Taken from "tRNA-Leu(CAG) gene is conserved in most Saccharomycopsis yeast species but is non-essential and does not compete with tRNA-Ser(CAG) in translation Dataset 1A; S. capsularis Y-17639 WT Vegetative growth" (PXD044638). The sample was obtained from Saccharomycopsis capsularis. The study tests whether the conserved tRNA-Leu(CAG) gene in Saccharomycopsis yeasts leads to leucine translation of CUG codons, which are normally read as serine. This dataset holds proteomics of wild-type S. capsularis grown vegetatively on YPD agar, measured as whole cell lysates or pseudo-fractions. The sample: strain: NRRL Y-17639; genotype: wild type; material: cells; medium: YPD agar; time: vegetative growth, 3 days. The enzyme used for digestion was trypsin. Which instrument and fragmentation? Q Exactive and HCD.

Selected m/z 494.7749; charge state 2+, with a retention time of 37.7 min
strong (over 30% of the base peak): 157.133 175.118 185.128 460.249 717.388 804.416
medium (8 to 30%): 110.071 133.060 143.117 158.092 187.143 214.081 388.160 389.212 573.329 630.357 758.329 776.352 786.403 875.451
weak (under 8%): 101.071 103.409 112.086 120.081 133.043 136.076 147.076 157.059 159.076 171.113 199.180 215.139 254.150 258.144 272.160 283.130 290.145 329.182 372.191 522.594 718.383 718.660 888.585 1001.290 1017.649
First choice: LASSGLAVDR, probability 0.99
Chemical formula: C41H73N13O15 | Precursor mass error: +0.3 ppm | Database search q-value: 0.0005 | Protein match: Carnitine O-acetyltransferase, mitochondrial (DASC09_040790, A0AAV5QPY3) | Position in protein: 536-545 | Order taken from the database: none
Fragment ions: y8 (804.416) | a2 (157.133) | b2 (185.128) | y1 (175.118) | y4 (460.249) | y7 (717.388) | y9 (875.451) | y6 (630.357) | y5 (573.329) | y3 (389.212) | GL-CO internal (143.117) | y1-NH3 (158.092) | y8-H2O (786.403) | b3 (272.160) | y2 (290.145) | GL internal (171.113) | SGLA internal (329.182) | y3-NH3 (372.191) | b3-H2O (254.150) | AS internal (159.076) | SGL internal (258.144) | imm. R-NH3 (112.086)